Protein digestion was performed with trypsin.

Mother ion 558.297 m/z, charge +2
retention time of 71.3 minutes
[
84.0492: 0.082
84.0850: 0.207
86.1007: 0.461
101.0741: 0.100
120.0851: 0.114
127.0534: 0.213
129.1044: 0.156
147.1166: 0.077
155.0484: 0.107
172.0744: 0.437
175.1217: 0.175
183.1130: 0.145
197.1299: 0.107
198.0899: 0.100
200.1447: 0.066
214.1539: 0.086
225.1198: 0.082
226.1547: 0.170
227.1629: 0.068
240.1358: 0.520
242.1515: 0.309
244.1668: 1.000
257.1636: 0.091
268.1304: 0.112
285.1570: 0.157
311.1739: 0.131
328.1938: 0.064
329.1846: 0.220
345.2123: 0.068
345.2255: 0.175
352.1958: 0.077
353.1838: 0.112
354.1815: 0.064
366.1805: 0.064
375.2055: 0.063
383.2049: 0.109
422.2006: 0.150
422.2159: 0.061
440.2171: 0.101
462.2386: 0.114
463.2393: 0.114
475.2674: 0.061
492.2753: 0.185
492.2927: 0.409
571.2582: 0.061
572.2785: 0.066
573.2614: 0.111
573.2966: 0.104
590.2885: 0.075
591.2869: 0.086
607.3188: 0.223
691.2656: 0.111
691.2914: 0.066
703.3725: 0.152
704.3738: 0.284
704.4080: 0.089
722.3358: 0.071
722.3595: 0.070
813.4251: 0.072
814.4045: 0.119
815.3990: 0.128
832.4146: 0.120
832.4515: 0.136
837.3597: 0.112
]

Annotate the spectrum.
244.1668 [y2 +PK], 375.2055 [y3 +M], 462.2386 [y4 +S], 590.2885 [y5 +Q], 703.3725 [y6 +I], 352.1958 [y6(2+)], 172.0744 [b2 +GN], 285.1570 [b3 +I], 226.1547 [y2-H2O], 572.2785 [y5-H2O], 573.2614 [y5-NH3], 813.4251 [y7-H2O], 814.4045 [y7-NH3], 268.1304 [b3-NH3], 257.1636 [a3], 311.1739 [int IQS-H2O], 329.1846 [int IQS]

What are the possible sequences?
GNIQIQSMPK - confident

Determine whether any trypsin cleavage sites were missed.
None were missed.

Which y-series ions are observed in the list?
y2, y3, y4, y5 and y6.

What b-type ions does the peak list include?
b2 and b3.

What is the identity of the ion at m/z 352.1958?
The peak at m/z 352.1958 comes from y6(2+), that is, the last 6 residues (IQSMPK), charge 2+.